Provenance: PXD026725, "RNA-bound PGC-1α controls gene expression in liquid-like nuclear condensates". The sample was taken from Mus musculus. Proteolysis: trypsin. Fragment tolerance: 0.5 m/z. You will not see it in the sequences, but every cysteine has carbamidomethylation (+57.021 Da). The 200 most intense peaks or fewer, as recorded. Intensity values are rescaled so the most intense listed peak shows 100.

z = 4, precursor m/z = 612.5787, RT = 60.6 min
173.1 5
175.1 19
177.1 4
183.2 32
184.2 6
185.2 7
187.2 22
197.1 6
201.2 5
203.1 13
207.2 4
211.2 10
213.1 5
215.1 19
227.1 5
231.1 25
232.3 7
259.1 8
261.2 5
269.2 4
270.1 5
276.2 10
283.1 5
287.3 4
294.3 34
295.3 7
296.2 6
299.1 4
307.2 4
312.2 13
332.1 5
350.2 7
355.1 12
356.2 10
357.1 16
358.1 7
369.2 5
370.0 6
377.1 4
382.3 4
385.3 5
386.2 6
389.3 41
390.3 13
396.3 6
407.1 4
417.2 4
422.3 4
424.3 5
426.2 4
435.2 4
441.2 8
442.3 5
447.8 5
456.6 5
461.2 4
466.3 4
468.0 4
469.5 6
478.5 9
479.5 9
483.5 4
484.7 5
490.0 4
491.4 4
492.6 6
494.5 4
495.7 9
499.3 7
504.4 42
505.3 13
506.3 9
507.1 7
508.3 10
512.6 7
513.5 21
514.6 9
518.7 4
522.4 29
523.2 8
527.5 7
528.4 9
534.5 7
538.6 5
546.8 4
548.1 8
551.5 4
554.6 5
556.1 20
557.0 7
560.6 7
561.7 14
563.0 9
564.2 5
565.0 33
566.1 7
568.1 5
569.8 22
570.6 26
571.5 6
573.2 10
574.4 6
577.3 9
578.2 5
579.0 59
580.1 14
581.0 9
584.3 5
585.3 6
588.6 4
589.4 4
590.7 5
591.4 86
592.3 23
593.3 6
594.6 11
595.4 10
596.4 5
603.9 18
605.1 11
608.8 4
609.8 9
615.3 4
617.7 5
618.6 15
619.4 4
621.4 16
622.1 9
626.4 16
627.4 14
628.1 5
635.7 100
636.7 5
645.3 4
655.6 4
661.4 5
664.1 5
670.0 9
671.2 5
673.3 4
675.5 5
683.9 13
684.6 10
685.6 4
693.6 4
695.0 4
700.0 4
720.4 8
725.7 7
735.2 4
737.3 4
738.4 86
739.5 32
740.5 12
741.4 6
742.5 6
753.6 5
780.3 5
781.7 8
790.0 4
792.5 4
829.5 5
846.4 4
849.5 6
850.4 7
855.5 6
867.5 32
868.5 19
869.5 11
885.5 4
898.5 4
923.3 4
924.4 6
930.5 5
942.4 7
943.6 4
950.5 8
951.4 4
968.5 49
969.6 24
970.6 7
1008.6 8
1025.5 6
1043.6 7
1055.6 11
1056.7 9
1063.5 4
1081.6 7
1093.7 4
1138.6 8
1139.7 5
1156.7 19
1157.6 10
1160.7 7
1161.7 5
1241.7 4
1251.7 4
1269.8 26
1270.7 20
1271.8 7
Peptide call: LTGNFKHASSILPITEFSDITR, 99%
Modifications: none
Matched intensity: 40%
Protein match: Lamina-associated polypeptide 2, isoforms beta/delta/epsilon/gamma (Tmpo, Q61029)
Location: 297-318
Order taken from the database: L1-T2, G3-N4, F5-K6, H7-S10
Labelled peaks: 635.7 = b(12)²⁺, 738.4 = y(6), 591.4 = y(5), 579.0 = b(11)²⁺, 968.5 = y(8), 504.4 = y(4), 389.3 = y(3), 739.5 = y(6)+i, 867.5 = y(7), 522.4 = b(10)²⁺, 1269.8 = b(12), 969.6 = y(8)+i, 592.3 = y(5)+i, 187.2 = a(2), 1270.7 = b(12)+i, 175.1 = y(1), 215.1 = b(2), 1156.7 = b(11), 868.5 = y(7)+i, 626.4 = b(12)-H2O²⁺, 505.3 = y(4)+i, 390.3 = y(3)+i, 683.9 = b(13)²⁺, 1157.6 = b(11)+i, 276.2 = y(2), 1043.6 = b(10), 1081.6 = y(9), 386.2 = b(4), 661.4 = b(6)